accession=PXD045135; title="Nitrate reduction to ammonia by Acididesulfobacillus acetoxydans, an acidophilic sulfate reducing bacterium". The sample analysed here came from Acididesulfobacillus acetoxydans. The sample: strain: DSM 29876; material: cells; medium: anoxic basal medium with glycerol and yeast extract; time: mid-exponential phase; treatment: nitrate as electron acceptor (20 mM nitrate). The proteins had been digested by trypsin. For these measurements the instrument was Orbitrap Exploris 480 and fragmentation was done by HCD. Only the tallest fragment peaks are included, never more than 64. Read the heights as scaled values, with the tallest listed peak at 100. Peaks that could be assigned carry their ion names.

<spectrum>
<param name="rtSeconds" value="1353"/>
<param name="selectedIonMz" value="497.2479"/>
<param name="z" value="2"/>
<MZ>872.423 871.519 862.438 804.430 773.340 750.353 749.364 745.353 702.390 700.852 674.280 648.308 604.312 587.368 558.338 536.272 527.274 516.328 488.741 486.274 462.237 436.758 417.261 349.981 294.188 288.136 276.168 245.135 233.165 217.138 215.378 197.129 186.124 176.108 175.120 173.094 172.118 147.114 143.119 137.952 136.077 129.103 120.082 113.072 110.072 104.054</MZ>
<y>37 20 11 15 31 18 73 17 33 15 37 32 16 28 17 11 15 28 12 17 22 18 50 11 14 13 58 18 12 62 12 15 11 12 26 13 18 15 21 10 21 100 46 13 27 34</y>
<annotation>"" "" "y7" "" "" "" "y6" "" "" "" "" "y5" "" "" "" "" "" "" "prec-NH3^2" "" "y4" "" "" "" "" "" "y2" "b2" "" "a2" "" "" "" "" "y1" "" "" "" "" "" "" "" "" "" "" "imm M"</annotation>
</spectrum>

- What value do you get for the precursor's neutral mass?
  Result 992.481 Da; calc: (m/z − 1.00728) × 2.

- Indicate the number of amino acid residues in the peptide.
  8 amino acid residues.

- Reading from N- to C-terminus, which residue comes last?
  The residue is arginine (R).

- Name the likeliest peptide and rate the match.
  MLTWADTR
P(correct): 99%
Probable second peptide in the scan: SDDREAVVKATLDAVNRK (4+, m/z 497.52): 147.11 y1, 417.26 y3, 516.33 y4, 587.37 y5, 674.28 b6, 702.39 y6, 872.42 b8